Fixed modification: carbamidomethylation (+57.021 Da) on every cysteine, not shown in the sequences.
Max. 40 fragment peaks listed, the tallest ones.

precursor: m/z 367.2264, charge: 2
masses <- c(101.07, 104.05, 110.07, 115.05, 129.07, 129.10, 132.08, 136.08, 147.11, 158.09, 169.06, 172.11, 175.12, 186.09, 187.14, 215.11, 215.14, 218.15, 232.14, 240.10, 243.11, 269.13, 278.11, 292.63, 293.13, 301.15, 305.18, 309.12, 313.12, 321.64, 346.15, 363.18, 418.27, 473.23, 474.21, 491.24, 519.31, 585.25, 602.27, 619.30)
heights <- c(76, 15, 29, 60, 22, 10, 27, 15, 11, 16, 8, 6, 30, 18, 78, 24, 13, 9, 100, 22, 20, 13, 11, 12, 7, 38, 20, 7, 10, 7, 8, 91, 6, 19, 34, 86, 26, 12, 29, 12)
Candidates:
* TLTLSAK [0.98]
Error: +0.1 ppm
Explained intensity: 16%
Backbone bonds with an ion: 5 of 6
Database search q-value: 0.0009
Observed mass: 732.438 Da
Order taken from the database: T1-L2
Matched peaks: 129.10 y1-H2O, 147.11 y1, 187.14 a2, 215.14 b2, 218.15 y2, 305.18 y3, 418.27 y4, 519.31 y5

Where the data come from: The digest was prepared with trypsin. Instrument and fragmentation method: Q Exactive HF, HCD.